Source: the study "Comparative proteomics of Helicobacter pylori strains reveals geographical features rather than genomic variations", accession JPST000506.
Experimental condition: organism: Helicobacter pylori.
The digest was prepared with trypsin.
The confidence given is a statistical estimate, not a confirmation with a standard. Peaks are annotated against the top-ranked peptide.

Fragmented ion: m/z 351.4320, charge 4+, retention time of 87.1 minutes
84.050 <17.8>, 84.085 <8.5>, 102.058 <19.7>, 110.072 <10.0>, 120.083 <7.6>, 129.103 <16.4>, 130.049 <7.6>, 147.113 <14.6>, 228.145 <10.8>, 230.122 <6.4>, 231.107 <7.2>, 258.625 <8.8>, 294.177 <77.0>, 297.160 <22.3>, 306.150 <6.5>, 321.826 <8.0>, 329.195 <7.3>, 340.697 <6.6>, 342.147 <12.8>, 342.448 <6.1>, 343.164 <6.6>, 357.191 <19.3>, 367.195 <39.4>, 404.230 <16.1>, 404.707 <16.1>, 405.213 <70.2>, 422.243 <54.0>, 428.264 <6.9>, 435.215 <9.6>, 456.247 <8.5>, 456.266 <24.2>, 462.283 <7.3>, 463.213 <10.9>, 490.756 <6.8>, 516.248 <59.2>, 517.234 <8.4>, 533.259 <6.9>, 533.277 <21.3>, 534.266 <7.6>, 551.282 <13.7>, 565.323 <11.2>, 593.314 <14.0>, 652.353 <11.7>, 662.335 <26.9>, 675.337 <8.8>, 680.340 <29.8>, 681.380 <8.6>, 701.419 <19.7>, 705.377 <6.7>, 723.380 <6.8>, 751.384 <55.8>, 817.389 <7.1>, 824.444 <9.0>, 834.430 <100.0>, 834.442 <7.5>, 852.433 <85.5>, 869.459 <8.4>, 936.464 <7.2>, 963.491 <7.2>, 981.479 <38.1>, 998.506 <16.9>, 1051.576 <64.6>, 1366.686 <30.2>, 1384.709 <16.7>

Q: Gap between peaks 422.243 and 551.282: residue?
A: The gap is 129.039, which matches glutamate (E), residue mass 129.043.

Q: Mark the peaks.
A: immonium H = 110.07, immonium F = 120.08, y1-H2O = 129.10, y1 = 147.11, b2 = 228.15, y2 = 294.18, b5++ = 297.16, a3 = 329.20, b3 = 357.19, b7-H2O++ = 367.20, y3-H2O = 404.23, y3-NH3 = 405.21, y3 = 422.24, y4-H2O = 533.28, y4-NH3 = 534.27, y4 = 551.28, a5 = 565.32, b5 = 593.31, a6 = 652.35, b6-H2O = 662.34, b6 = 680.34, y6 = 723.38, b7 = 751.38, b8-H2O = 834.43, b8 = 852.43, b9 = 981.48

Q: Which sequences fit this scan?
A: RAEVHSATEQFK
Certainty: almost certain

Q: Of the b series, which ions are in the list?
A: b2, b3, b5, b6, b7, b8 and b9.

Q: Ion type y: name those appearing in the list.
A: y1, y2, y3, y4 and y6.